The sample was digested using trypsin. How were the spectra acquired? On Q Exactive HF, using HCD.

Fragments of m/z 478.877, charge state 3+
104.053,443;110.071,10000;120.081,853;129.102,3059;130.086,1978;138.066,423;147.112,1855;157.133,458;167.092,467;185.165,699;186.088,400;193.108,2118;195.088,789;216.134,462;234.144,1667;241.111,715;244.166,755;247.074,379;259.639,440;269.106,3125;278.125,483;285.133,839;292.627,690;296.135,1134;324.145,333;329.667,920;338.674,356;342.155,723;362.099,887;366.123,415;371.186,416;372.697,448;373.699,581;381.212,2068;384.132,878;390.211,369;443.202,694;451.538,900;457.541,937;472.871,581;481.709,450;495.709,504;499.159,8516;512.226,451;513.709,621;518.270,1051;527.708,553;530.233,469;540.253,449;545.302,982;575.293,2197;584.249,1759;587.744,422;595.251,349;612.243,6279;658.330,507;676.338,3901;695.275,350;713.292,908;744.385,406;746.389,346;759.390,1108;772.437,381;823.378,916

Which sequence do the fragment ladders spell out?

The precursor sits at m/z 478.877 with charge 3+, so the neutral mass is 1433.609 Da.

The y series goes from the C-terminus, and its starting value is water plus a proton (19.018):
y1 147.112: +128.094 = K
y2 234.144: +87.032 = S
y3 381.212: +147.068 = F
y4 518.270: +137.058 = H
y5 575.293: +57.023 = G
y6 676.338: +101.045 = T
y7 823.378: +147.040 = M(+15.99)
Delta (MH+ - last y): 611.24 = a stretch of undetermined residues

b ladder, read from the N-terminal end, beginning with a proton (1.007):
b2 269.106: +268.099 = a gap consistent with H + M
b3 384.132: +115.026 = D
b4 499.159: +115.027 = D
b5 612.243: +113.084 = L/I

Combined: <268.099>DDLM[Oxidation]TGHFSK. These steps give only the mass of each gap. Any L could be I.

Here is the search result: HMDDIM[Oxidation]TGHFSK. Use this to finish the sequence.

Gap 268.099 -> HM (268.099)
The peptide's calculated mass is 1433.607 Da.

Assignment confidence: 0.99
Labelled peaks: 147.112 y1, 234.144 y2, 381.212 y3, 518.270 y4, 259.639 y4++, 575.293 y5, 676.338 y6, 338.674 y6++, 823.378 y7, 269.106 b2, 384.132 b3, 499.159 b4, 612.243 b5, 527.708 b9++, 129.102 y1-H2O, 130.086 y1-NH3, 216.134 y2-H2O, 658.330 y6-H2O, 329.667 y6-H2O++, 366.123 b3-H2O, 695.275 b6-CH4SO, 241.111 a2, 584.249 a5, 457.541 precursor-CH4SO+++, 472.871 precursor-H2O+++, 167.092 int(GH-CO), 195.088 int(GH), 247.074 int(MD), 278.125 int(TGH-H2O), 285.133 int(HF), 296.135 int(TGH), 342.155 int(GHF), 362.099 int(MDD), 443.202 int(TGHF), 104.053 immonium M, 110.071 immonium H, 120.081 immonium F